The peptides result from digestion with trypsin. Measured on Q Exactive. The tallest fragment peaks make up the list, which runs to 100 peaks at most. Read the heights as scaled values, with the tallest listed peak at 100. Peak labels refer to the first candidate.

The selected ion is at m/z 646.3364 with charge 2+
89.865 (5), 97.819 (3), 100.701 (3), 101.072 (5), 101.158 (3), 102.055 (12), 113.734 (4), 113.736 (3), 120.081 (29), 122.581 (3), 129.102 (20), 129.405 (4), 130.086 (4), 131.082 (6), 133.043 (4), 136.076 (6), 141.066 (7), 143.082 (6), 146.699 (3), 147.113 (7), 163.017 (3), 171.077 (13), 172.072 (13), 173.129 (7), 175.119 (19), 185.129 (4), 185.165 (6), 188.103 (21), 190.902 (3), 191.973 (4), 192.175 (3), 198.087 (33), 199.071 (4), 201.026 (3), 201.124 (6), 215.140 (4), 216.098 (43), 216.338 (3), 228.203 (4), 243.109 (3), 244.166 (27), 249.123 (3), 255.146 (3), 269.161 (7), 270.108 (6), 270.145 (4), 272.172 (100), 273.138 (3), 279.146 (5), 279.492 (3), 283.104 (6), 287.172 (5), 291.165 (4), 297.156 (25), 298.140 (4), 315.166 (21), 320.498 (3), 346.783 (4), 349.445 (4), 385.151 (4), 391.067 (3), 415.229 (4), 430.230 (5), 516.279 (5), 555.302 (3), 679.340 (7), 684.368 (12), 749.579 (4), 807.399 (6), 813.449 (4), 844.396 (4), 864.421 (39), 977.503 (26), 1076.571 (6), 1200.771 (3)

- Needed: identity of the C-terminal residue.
  Lysine, K.

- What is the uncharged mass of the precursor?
  First m/z − 1.00728, then × 2: 1290.658 Da.

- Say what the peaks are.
  147.11 = y1 +K, 244.17 = y2 +P, 415.23 = y4 +GN, 516.28 = y5 +T, 679.34 = y6 +Y, 807.40 = y7 +Q, 864.42 = y8 +G, 977.50 = y9 +L, 1076.57 = y10 +V, 216.10 = b2 +NT, 315.17 = b3 +V, 129.10 = y1-H2O, 130.09 = y1-NH3, 198.09 = b2-H2O, 199.07 = b2-NH3, 297.16 = b3-H2O, 298.14 = b3-NH3, 188.10 = a2, 287.17 = a3, 172.07 = int GN, 173.13 = int TV-CO, 201.12 = int TV, 101.07 = imm Q, 136.08 = imm Y

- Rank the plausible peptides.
  1) NTVLGQYTGNPK (confident, 99%)

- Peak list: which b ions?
  b2 and b3.

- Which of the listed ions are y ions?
  y1, y2, y4, y5, y6, y7, y8, y9 and y10.

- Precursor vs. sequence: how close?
  Against the calculated m/z of 646.3357, the error is +1.1 ppm.